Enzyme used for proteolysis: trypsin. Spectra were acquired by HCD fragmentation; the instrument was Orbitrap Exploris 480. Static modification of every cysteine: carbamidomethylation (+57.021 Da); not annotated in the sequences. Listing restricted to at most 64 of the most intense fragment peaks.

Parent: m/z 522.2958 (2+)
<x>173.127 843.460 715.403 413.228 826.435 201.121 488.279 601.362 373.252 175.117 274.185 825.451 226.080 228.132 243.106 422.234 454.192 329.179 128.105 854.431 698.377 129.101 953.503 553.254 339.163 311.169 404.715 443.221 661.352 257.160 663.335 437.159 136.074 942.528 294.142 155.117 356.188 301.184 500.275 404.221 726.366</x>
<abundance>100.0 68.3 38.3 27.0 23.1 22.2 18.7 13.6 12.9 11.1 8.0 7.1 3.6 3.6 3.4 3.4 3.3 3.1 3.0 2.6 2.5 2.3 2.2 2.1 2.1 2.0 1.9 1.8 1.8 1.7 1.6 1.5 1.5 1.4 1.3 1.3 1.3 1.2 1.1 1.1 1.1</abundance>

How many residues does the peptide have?
9 amino acid residues.

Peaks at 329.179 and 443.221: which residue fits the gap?
Gap of 114.042 observed, consistent with residue mass 114.043 for asparagine (N).

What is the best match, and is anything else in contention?
TVQNLDVVR, probability 99%

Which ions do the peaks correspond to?
a2 (173.127) | y1 (175.117) | b2 (201.121) | internal VQ (228.132) | internal QN (243.106) | y2-NH3 (257.160) | y2 (274.185) | y5^2+ (301.184) | b3-H2O (311.169) | b3 (329.179) | internal QNL (356.188) | y3 (373.252) | y7-H2O^2+ (413.228) | y7^2+ (422.234) | b4 (443.221) | y4 (488.279) | y5 (601.362) | y6-NH3 (698.377) | y6 (715.403) | y7-H2O (825.451) | y7-NH3 (826.435) | y7 (843.460) | y8 (942.528)

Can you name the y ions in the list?
y1, y2, y3, y4, y5, y6, y7 and y8.